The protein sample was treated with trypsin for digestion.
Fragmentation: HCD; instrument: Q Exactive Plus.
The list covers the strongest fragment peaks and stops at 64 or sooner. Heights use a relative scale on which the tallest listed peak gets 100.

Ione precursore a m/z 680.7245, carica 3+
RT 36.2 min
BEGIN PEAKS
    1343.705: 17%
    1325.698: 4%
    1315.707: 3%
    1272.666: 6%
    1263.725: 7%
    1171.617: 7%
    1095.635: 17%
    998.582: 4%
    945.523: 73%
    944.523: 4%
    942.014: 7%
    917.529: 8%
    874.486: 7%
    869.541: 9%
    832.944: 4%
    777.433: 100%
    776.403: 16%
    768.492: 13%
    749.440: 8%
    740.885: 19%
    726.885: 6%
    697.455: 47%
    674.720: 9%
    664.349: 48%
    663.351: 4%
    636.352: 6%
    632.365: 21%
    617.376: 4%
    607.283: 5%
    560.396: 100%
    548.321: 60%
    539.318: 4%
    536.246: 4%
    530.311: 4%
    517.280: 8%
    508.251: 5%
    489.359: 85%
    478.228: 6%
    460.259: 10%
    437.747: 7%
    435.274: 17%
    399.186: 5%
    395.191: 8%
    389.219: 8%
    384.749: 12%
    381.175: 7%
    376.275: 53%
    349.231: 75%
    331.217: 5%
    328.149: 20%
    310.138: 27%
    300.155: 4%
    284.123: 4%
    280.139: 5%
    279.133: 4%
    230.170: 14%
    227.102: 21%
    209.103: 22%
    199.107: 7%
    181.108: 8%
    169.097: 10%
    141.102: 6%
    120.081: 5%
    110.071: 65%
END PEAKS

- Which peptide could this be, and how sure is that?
  [TMT6plex]-TEGFLPAPETAHAIK[TMT6plex], 99%

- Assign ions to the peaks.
  * 560.396 = y3+
* 777.433 = b5+
* 489.359 = y2+
* 349.231 = y4++
* 945.523 = b7+
* 110.071 = imm(H)
* 548.321 = y8++
* 376.275 = y1+
* 664.349 = b4+
* 697.455 = y4+
* 310.138 = PET-H2O internal
* 209.103 = AH internal
* 227.102 = PE internal
* 632.365 = y10++
* 328.149 = PET internal
* 740.885 = b12++
* 1343.705 = b11+
* 435.274 = y6++
* 1095.635 = y8+
* 776.403 = b13++
* 230.170 = intact tag
* 768.492 = y5+
* 384.749 = y5++
* 460.259 = b2+
* 169.097 = PA internal
* 674.720 = prec-H2O+++
* 869.541 = y6+
* 517.280 = b3+
* 395.191 = PAPE internal
* 749.440 = a5+
* 917.529 = a7+
* 181.108 = AH-CO internal
* 874.486 = b6+
* 199.107 = PE-CO internal
* 1171.617 = b9+
* 1263.725 = y10+
* 636.352 = a4+
* 1272.666 = b10+
* 141.102 = PA-CO internal
* 280.139 = AHA internal
* 331.217 = b1+
* 607.283 = PETAHA internal
* 399.186 = APET internal
* 120.081 = imm(F)
* 1325.698 = b11-H2O+
* 832.944 = b14++
* 998.582 = y7+
* 536.246 = PETAH internal
* 539.318 = y8-H2O++
* 1315.707 = a11+

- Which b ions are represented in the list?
  b1, b2, b3, b4, b5, b6, b7, b9, b10, b11, b12, b13 and b14.